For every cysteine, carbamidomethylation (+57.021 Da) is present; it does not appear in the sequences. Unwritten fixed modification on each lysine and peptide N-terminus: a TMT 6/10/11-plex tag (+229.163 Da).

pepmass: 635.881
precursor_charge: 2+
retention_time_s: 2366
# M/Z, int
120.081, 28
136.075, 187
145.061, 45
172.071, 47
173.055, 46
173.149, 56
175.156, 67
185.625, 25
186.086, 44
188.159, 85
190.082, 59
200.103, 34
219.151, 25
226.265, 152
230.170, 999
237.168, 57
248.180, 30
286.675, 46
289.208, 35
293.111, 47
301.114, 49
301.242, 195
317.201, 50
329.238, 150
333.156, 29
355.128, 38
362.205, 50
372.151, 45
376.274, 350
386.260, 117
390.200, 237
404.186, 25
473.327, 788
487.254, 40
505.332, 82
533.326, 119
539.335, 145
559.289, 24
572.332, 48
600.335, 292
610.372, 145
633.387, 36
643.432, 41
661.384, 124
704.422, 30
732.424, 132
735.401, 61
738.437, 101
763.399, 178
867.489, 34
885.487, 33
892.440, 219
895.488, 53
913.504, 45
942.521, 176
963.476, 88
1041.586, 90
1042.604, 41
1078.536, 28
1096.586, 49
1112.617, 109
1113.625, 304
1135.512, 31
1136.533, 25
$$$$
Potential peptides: {"VGFQAYK": "99%"}
PTMs: only the fixed ones
Matched intensity: 46%
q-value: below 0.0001
Protein: ATP-binding cassette sub-family C member 4 (ABCC4, O15439)
Residues: 696-702
Organism: Homo sapiens
Observed mass: 1269.747 Da
Order not fixed by the main ion series: none
Fragment ions: 120.08 is F immonium, 136.08 is Y immonium, 230.17 is intact tag, 301.24 is a1, 329.24 is b1, 333.16 is internal GFQ, 376.27 is y1, 386.26 is b2, 505.33 is a3, 533.33 is b3, 539.34 is y2, 610.37 is y3, 633.39 is a4, 661.38 is b4, 704.42 is a5, 732.42 is b5, 738.44 is y4, 867.49 is a6, 885.49 is y5, 895.49 is b6, 942.52 is y6

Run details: The sample under study is from Homo sapiens. Recorded for this sample: strain: SaOS-2; material: osteosarcoma cells; tmt mix: MST4 overexpression and empty vector control, three replicates each. The proteins underwent trypsin digestion. Run on Orbitrap Fusion, fragmented with HCD.